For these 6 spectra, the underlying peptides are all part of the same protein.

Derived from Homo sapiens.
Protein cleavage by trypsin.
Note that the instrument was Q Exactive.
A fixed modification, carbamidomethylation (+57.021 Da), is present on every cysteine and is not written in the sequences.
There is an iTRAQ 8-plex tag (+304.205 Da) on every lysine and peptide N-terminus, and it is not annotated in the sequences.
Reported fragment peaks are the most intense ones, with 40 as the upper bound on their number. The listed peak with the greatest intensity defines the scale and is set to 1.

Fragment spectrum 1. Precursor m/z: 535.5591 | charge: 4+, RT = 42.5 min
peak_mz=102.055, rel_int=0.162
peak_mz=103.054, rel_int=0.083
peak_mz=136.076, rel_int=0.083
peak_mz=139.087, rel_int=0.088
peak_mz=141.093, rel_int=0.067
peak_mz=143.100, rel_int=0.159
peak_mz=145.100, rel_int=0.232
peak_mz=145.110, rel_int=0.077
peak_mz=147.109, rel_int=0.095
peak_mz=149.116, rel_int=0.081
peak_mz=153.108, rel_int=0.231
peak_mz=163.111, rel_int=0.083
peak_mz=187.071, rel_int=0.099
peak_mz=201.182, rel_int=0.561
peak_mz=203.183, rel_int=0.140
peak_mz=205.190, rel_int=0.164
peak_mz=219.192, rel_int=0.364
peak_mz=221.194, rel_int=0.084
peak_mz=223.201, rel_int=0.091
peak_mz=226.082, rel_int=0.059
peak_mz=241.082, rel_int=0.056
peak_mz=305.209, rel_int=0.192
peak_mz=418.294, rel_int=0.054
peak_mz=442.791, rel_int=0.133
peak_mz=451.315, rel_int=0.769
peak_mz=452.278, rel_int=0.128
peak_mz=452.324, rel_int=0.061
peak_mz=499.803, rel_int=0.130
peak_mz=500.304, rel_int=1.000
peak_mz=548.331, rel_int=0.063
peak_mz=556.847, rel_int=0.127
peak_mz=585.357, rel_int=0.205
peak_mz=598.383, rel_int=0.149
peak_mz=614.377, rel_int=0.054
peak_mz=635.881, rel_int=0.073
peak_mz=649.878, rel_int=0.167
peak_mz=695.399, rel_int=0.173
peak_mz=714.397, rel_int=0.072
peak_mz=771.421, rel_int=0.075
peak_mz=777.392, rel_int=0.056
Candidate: FKDLGEENFK
Conf.: 99%
Matched peaks:
  500.304 b_3++
  451.315 y_1
  585.357 b_5++
  305.209 cleaved tag
  695.399 y_3-NH3
  649.878 b_6++
  102.055 imm. E
  598.383 y_2
  442.791 b_2++
  452.278 b_1
  556.847 b_4++
  187.071 int. GE
  771.421 b_8++
  714.397 b_7++
  548.331 b_4-NH3++

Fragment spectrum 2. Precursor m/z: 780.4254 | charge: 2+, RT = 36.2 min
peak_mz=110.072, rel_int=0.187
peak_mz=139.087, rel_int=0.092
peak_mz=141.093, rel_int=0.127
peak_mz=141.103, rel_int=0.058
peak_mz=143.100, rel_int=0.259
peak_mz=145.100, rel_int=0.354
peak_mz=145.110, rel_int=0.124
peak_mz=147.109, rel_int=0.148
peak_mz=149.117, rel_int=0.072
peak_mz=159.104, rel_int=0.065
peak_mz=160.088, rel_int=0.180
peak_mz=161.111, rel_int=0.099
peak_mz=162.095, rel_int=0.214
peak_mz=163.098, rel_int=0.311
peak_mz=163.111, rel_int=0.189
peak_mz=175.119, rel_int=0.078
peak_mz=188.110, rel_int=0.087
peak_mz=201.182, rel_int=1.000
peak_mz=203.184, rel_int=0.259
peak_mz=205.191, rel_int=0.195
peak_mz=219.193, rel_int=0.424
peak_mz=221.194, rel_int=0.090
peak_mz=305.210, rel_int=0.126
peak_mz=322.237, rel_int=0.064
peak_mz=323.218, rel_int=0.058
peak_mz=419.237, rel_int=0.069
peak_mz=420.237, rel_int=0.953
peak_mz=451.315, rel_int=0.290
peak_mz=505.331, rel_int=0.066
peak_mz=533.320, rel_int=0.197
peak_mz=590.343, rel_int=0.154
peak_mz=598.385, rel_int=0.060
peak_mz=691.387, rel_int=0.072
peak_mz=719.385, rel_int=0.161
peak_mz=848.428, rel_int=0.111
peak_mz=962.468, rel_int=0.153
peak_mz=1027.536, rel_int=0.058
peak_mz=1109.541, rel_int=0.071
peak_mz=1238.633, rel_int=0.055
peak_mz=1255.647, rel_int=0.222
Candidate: DLGEENFK
Conf.: 99%
Matched peaks:
  420.237 b_1
  451.315 y_1
  533.320 b_2
  719.385 b_4
  590.343 b_3
  962.468 b_6
  305.210 cleaved tag
  848.428 b_5
  691.387 a_4
  1109.541 b_7
  505.331 a_2
  598.385 y_2
  1027.536 y_6

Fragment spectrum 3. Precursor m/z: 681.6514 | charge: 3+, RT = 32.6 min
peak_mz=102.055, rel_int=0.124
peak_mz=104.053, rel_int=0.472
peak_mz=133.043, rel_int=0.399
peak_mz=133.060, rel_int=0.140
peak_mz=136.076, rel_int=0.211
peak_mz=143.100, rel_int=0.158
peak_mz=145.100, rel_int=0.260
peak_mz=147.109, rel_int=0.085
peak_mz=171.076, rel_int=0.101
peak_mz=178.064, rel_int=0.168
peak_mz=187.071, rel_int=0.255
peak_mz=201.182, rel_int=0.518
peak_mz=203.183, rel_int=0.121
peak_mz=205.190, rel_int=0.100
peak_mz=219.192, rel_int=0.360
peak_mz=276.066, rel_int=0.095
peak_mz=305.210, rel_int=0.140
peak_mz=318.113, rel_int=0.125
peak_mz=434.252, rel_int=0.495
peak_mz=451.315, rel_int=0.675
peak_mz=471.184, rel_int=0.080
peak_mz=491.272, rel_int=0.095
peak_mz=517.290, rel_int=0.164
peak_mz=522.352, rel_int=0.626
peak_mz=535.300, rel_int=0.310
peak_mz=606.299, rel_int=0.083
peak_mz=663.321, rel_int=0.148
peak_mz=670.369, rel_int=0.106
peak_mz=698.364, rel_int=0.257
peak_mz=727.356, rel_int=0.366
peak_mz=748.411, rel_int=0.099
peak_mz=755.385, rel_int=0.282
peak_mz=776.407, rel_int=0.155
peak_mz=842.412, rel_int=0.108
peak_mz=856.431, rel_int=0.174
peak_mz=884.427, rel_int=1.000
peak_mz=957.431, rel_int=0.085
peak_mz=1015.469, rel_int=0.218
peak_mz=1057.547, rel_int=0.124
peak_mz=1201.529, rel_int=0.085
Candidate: ETYGEMADCCAK
Conf.: 99%
Matched peaks:
  884.427 b_5
  451.315 y_1
  522.352 y_2
  434.252 b_1
  104.053 imm. M
  133.043 imm. C(cam)
  535.300 b_2
  755.385 b_4
  698.364 b_3
  187.071 int. GE
  1015.469 b_6
  136.076 imm. Y
  856.431 a_5
  517.290 b_2-H2O
  305.210 cleaved tag
  318.113 int. GEM
  102.055 imm. E
  842.412 y_4
  670.369 a_3
  276.066 int. DC
  1201.529 b_8
  957.431 y_5

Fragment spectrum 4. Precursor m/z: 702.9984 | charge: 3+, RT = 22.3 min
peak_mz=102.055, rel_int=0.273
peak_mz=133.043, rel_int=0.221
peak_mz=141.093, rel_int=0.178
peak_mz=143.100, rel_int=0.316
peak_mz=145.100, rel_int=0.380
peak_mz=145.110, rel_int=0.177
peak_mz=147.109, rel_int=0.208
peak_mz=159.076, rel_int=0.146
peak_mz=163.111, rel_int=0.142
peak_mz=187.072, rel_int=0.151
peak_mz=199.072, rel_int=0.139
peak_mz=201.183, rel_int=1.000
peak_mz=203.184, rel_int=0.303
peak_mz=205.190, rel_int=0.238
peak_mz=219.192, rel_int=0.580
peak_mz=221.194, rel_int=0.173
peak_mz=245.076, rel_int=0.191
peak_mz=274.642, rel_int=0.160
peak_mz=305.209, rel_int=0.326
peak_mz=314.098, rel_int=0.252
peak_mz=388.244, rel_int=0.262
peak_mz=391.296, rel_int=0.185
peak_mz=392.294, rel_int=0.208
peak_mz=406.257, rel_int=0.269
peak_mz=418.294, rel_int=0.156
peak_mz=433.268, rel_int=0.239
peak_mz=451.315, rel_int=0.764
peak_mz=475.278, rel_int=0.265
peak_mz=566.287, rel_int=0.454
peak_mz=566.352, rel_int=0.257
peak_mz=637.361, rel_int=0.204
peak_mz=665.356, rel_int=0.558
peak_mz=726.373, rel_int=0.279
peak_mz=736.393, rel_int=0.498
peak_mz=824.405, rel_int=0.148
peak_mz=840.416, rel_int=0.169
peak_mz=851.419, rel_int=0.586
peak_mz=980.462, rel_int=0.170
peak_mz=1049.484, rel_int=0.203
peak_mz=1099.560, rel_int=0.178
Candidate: TCVADESAENCDK
Conf.: 99%
Matched peaks:
  451.315 y_1
  851.419 b_5
  665.356 b_3
  736.393 b_4
  566.287 b_2
  305.209 cleaved tag
  726.373 y_3
  102.055 imm. E
  406.257 b_1
  133.043 imm. C(cam)
  637.361 a_3
  1049.484 b_7-H2O
  980.462 b_6
  840.416 y_4

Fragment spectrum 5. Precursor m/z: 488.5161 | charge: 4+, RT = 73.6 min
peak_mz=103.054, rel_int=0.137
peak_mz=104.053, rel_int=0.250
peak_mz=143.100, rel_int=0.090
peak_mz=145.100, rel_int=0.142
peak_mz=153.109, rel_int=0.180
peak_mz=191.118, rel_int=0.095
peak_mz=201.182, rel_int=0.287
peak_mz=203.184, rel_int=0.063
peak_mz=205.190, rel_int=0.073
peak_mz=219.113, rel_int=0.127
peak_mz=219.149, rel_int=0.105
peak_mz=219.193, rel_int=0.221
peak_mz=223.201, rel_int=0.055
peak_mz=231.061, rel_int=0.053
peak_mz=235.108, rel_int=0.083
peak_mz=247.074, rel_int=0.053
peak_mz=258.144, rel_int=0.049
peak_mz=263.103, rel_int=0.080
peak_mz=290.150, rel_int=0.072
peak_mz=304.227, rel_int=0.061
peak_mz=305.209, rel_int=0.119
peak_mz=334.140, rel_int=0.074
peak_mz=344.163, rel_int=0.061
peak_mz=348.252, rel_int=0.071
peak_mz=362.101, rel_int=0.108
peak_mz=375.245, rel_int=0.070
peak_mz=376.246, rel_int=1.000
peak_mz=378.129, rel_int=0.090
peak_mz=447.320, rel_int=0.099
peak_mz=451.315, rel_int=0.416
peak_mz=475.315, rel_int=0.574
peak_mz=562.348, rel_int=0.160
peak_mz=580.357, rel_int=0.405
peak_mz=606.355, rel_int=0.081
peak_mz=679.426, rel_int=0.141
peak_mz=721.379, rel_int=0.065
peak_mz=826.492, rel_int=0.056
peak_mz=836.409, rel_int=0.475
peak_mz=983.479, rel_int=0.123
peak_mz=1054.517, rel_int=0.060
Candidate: AVMDDFAAFVEK
Conf.: 99%
Matched peaks:
  376.246 b_1
  475.315 b_2
  836.409 b_5
  451.315 y_1
  580.357 y_2
  104.053 imm. M
  562.348 y_2-H2O
  679.426 y_3
  219.113 int. FA
  983.479 b_6
  305.209 cleaved tag
  362.101 int. MDD
  447.320 a_2
  191.118 int. FA-CO
  378.129 int. DDF
  235.108 int. DF-CO
  606.355 b_3
  263.103 int. DF
  334.140 int. DFA
  290.150 int. FAA
  348.252 a_1
  721.379 b_4
  1054.517 b_7
  826.492 y_4
  247.074 int. MD
  231.061 int. DD

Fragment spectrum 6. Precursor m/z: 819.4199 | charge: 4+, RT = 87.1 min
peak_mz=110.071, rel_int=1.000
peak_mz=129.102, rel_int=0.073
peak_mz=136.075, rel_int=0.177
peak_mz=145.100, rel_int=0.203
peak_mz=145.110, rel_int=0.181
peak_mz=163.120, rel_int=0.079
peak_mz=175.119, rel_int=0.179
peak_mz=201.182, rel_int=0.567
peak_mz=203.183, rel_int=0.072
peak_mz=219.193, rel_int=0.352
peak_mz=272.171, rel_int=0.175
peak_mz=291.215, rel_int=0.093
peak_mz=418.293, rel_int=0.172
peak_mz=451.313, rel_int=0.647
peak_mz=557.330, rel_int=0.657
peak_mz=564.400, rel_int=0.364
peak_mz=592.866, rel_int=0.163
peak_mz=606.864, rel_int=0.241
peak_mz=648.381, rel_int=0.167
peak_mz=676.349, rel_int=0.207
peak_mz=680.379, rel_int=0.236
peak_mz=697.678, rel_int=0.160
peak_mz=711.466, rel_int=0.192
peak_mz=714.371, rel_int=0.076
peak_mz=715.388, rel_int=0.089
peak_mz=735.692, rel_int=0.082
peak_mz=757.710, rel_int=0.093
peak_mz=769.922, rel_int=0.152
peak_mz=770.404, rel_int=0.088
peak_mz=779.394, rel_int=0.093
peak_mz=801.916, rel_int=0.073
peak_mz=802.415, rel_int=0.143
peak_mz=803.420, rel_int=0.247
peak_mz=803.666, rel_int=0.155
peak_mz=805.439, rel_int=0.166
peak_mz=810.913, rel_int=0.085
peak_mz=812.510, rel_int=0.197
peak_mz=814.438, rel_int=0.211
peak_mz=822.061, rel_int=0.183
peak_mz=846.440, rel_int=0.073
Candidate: LVRPEVDVM[Oxidation]CTAFHDNEETFLK
Conf.: 99%
Matched peaks:
  110.071 imm. H
  557.330 b_7++
  451.313 y_1
  564.400 y_2
  803.420 precursor-CH4SO++++
  606.864 b_8++
  680.379 b_9++
  812.510 y_4
  711.466 y_3
  418.293 b_1
  697.678 b_15+++
  803.666 precursor-CH4SO++++ isotope
  802.415 b_11-NH3++
  810.913 b_11++
  735.692 b_16+++
  846.440 b_12++
  801.916 b_11-H2O++

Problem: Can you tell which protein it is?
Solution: Albumin (ALB, P02768).

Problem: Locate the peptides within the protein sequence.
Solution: FKDLGEENFK (35-44), DLGEENFK (37-44), TCVADESAENCDK (76-88), ETYGEMADCCAK (106-117), LVRPEVDVMCTAFHDNEETFLK (139-160), AVMDDFAAFVEK (570-581).

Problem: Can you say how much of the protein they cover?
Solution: Out of 609 residues, 69; that is 11%.